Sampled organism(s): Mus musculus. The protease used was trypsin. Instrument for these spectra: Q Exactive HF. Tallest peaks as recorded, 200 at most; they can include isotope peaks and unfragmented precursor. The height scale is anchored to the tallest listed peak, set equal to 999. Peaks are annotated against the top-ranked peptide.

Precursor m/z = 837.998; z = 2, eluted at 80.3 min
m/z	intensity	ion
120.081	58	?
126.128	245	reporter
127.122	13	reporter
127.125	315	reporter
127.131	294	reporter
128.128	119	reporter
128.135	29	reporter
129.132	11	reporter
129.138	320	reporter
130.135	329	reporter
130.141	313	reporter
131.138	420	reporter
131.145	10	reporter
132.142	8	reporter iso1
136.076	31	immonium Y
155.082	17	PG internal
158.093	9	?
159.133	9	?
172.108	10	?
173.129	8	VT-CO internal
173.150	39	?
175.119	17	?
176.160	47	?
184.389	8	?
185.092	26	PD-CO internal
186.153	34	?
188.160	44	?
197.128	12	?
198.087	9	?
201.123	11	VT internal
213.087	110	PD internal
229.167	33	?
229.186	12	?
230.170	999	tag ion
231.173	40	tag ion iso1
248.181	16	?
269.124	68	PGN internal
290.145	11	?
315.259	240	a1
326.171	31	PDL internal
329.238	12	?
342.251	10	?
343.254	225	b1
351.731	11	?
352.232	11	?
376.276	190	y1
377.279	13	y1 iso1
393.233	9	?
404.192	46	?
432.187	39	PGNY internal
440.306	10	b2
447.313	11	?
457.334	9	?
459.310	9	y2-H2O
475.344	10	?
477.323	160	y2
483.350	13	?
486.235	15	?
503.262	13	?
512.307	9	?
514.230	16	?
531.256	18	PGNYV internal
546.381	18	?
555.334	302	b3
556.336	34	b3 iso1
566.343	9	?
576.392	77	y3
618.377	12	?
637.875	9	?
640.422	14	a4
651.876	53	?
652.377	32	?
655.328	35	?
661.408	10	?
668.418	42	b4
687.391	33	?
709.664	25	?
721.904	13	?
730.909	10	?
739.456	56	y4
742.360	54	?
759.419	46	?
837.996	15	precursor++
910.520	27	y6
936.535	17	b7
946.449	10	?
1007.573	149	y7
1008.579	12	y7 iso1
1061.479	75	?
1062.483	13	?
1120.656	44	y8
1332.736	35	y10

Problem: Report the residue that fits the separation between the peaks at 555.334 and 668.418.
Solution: Peak-to-peak difference 113.084; matches leucine or isoleucine (L/I), residue mass 113.084.

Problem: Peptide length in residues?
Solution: 11 residues in total.

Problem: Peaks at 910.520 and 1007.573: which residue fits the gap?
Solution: The spacing of 97.053 matches proline (P), whose residue mass is 97.053.

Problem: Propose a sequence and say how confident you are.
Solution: [TMT6plex]-LPDLPGNYVTK[TMT6plex], 0.99

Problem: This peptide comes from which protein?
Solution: Pregnancy zone protein (Pzp, Q61838), residues 1323 to 1333.